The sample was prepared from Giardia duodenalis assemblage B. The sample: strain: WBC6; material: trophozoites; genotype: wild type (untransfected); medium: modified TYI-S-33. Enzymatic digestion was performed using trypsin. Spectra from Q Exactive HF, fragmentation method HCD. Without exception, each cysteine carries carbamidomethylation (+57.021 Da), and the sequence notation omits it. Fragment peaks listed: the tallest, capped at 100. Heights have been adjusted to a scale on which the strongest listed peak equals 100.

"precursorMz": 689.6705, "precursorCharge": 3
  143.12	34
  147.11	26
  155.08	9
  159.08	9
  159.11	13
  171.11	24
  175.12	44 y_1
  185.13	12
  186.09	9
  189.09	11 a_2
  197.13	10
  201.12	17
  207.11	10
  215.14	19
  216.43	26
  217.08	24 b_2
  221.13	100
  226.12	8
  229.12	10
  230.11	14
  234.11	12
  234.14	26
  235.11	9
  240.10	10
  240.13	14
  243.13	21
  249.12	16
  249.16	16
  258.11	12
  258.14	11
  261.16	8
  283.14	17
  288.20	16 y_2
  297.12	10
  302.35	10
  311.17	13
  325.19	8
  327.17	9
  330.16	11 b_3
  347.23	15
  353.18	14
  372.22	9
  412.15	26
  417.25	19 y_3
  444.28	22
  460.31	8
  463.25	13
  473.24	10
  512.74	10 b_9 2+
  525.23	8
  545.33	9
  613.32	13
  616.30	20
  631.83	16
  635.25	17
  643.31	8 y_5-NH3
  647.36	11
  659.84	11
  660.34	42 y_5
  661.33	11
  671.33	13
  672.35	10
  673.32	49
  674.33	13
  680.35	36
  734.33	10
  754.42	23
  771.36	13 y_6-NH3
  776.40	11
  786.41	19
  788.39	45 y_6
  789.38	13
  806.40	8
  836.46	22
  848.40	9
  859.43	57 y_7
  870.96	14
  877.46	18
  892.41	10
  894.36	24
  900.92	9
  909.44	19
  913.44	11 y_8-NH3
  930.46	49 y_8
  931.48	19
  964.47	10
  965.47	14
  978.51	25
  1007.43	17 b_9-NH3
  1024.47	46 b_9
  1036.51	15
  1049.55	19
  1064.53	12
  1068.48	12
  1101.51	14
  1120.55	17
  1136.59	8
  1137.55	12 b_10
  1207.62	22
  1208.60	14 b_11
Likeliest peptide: TDLVTHNDQLAAQNEELR
Estimated confidence: 0.90
Could also be: n/a
Calculated mass: 2066.0029 Da
Precursor mass error: -6.4 ppm
Matched intensity: 25%
Source protein: Dynein regulatory complex protein 1 (QR46_3633, A0A132NQI1)
Neutral mass: 2065.990 Da
Another precursor seems to contribute: SGLGTSASAFEPGAK/2 at m/z 690.34, with 147.11: y_1 | 258.14: b_3 | 372.22: y_4 | 806.40: y_8 | 964.47: y_10